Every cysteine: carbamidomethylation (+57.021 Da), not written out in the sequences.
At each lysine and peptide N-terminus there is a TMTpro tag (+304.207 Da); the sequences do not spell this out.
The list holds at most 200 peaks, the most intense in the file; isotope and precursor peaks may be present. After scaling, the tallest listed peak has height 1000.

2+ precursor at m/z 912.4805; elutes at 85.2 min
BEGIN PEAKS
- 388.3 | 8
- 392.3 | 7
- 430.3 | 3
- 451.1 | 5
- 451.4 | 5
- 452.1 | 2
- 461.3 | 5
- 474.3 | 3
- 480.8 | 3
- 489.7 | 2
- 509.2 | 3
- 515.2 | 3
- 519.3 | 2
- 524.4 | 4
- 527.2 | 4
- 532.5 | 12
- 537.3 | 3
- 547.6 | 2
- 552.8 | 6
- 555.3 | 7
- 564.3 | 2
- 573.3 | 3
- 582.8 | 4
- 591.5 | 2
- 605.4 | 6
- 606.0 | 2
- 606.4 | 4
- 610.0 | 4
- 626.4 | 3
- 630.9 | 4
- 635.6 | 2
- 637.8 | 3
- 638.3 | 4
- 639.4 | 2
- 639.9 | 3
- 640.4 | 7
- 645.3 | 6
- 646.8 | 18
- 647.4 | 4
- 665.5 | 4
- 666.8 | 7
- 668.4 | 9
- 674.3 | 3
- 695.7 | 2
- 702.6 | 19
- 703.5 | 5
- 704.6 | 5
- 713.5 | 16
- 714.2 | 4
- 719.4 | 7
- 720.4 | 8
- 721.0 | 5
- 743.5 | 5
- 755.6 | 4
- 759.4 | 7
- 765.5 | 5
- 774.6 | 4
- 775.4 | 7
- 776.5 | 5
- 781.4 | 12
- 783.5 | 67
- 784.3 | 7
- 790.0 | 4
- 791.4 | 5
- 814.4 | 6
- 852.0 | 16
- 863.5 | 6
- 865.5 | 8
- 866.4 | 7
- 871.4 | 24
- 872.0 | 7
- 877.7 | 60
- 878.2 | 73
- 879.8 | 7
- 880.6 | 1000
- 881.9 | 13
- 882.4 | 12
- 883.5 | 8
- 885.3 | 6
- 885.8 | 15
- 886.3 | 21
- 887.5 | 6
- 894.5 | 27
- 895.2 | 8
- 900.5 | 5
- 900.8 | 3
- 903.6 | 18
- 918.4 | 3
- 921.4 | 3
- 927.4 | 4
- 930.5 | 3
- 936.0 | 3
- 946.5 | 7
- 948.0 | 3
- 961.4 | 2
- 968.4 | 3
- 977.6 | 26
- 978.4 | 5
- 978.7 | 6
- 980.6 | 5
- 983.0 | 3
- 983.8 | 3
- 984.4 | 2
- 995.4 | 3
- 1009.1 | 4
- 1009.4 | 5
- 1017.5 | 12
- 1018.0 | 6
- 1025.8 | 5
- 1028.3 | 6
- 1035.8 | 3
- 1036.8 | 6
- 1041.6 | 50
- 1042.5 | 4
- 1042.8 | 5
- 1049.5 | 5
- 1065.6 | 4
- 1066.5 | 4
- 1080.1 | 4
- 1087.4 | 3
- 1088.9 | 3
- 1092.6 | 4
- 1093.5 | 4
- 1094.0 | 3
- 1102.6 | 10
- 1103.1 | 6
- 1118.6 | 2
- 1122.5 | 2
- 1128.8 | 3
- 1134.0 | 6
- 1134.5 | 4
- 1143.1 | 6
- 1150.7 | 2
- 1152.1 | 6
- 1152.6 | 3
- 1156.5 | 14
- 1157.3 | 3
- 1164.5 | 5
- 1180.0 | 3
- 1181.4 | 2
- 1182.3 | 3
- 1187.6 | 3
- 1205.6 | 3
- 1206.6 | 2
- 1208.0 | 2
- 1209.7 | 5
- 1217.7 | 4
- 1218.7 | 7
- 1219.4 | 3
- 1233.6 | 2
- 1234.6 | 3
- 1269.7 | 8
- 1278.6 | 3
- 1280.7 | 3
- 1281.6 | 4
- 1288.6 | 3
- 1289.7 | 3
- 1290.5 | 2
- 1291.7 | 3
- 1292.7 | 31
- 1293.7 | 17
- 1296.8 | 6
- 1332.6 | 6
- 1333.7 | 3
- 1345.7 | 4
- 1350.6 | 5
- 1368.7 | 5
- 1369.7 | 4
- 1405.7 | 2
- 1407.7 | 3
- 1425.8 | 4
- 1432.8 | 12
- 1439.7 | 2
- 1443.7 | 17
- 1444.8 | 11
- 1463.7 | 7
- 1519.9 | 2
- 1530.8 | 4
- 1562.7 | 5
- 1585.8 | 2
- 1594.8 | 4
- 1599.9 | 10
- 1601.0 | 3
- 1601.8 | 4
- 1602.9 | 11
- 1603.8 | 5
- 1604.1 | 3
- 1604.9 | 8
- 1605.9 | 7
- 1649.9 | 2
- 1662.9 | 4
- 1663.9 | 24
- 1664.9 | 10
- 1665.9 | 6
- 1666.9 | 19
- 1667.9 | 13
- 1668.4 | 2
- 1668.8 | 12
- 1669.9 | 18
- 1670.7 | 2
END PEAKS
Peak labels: 1041.6 y9+, 783.5 b4+, 784.3 b4+ iso1, 1042.5 y9+ iso1
Top hit: SYLDYAM(+15.99)SVIVSR
Reliability: 90%
Alternatives: none close
Modified residues: oxidation on M7
Precursor error: +0.3 ppm
Matched intensity: 5%
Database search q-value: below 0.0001
Protein match: DNA gyrase subunit A (gyrA, A0ABY3WC00)
Position in protein: 33-45
Order not fixed by the main ion series: S1-D4, Y5-R13

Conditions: This sample is of Streptomyces formicae origin. Recorded for this sample: material: whole-cell biomass; medium: SFM agar; time: 5 days growth. Digestion protease: trypsin. Fragment spectra were generated by CID and measured on Orbitrap Eclipse. MS2 resolution: low (0.5 m/z tolerance).